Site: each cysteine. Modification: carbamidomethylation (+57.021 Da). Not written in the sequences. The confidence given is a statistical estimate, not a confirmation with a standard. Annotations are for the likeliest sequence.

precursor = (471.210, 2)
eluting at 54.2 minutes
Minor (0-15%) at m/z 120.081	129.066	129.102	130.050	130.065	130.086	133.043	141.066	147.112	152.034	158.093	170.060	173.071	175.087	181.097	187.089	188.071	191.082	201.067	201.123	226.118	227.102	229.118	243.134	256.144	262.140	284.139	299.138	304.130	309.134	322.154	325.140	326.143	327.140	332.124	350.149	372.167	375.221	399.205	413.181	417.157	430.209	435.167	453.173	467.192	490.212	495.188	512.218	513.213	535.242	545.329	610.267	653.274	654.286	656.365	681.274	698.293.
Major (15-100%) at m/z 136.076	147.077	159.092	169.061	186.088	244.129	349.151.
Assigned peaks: 147.08 [y1+], 244.13 [y2+], 430.21 [y3+], 186.09 [b2+], 349.15 [b3+], 512.22 [b4+], 698.29 [b5+], 129.07 [y1-H2O+], 130.05 [y1-NH3+], 226.12 [y2-H2O+], 227.10 [y2-NH3+], 413.18 [y3-NH3+], 169.06 [b2-NH3+], 332.12 [b3-NH3+], 495.19 [b4-NH3+], 681.27 [b5-NH3+], 158.09 [a2+], 256.14 [internal WP-CO], 284.14 [internal WP], 322.15 [internal YW-CO], 350.15 [internal YW], 513.21 [internal YYW], 610.27 [internal YYWP], 136.08 [immonium Y], 159.09 [immonium W]
Candidates, best first: {"GQYYWPQ": "99%"}
Modifications: none; Bond coverage: 5 of 6; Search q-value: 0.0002; Species: Aspergillus oryzae; Observed mass: 940.405 Da; Order taken from the database: G1-Q2

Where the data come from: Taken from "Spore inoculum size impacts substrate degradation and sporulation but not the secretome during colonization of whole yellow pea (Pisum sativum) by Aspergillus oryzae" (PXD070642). The study's record names Lathyrus oleraceus and Aspergillus oryzae RIB40. Sample details: material: aqueous extract of colonized pea; time: 7 days; medium: whole yellow pea (solid-state fermentation). The digest was prepared with trypsin. The instrument used was Orbitrap Exploris 480.